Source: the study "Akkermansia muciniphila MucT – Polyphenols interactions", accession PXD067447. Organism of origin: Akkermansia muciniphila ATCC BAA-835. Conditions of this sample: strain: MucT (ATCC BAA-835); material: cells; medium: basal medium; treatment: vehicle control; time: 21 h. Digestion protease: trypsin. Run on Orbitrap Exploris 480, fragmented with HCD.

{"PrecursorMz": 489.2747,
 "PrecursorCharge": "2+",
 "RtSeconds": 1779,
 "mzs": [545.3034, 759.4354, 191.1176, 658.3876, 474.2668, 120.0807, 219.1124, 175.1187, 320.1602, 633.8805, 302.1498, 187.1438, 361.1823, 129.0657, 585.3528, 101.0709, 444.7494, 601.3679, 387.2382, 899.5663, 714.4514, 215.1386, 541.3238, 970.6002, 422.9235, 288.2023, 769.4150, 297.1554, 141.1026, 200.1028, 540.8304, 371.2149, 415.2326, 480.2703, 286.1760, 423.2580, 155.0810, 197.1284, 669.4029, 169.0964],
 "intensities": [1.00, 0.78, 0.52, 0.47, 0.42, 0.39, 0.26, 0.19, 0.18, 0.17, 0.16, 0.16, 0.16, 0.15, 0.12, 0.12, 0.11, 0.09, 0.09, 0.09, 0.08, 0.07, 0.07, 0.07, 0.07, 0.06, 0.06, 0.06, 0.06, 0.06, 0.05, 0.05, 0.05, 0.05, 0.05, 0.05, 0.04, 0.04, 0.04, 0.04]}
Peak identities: 175.12 [y1 +R], 361.18 [y3 +AD], 474.27 [y4 +L], 545.30 [y5 +A], 658.39 [y6 +L], 759.44 [y7 +T], 219.11 [b2 +AF], 320.16 [b3 +T], 371.21 [y7-18(2+)], 444.75 [y8-18(2+)], 302.15 [b3-18], 415.23 [b4-18], 191.12 [a2], 480.27 [parent-18(2+)], 187.14 [int(TL-28)], 197.13 [int(TL-18)], 215.14 [int(TL)], 286.18 [int(TLA)], 120.08 [Imm-F]
Suggested sequence: AFTLALADR (prob. 99%)
Chemical formula: C44H72N12O13; Error: +0.7 ppm; Bond coverage: 6 of 8; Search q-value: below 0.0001; Protein match: L-glutamate gamma-semialdehyde dehydrogenase (Amuc_2066, B2UPA5); Organism: Akkermansia muciniphila
Probable co-eluting peptide: GAAPAQAGKLLAELR (3+), giving 129.07 [b2], 200.10 [b3], 288.20 [y2], 297.16 [b4], 601.37 [y5], 714.45 [y6], 899.57 [y8], 970.60 [y9]